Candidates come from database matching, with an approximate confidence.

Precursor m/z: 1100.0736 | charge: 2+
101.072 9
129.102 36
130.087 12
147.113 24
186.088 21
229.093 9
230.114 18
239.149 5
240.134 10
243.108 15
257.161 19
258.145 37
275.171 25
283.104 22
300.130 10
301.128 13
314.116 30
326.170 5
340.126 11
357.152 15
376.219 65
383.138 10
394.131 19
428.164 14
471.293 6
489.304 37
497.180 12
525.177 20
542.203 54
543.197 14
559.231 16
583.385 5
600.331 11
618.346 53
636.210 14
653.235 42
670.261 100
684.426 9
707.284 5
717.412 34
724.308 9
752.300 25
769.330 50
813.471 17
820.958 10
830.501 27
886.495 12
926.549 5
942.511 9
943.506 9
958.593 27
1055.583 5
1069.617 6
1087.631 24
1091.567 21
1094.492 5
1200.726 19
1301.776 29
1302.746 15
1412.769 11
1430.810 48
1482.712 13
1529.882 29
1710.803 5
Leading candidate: C(+39.99)VANNQVETLEKLVELTQK
ID confidence: fair
Competing matches: -
Fragment annotation:
101.072	imm(Q)
129.102	y1-H2O
130.087	y1-NH3
147.113	y1
186.088	internal AN
229.093	internal NN
230.114	internal TQ
243.108	internal NQ
257.161	y2-H2O
258.145	y2-NH3
275.171	y2
300.130	internal ANN
314.116	b3
357.152	internal NNQ
376.219	y3
428.164	b4
471.293	y4-H2O
489.304	y4
525.177	b5-NH3
542.203	b5
600.331	y5-H2O
618.346	y5
653.235	b6-NH3
670.261	b6
717.412	y6
752.300	b7-NH3
769.330	b7
813.471	y7-NH3
820.958	y14-NH3^2
830.501	y7
886.495	y15^2
958.593	y8
1069.617	y9-H2O
1087.631	y9
1094.492	b10-H2O
1200.726	y10
1301.776	y11
1430.810	y12
1529.882	y13

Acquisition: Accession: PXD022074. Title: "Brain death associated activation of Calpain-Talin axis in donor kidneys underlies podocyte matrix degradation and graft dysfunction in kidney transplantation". Species of origin: Homo sapiens. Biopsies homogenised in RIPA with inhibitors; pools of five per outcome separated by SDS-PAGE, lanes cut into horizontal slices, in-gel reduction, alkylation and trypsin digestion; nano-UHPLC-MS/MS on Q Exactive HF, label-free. Conditions of this sample: run type: fraction series; material: kidney cortex biopsy, pooled; fraction: gel slice 06. For digestion, trypsin was used. Run on Q Exactive HF.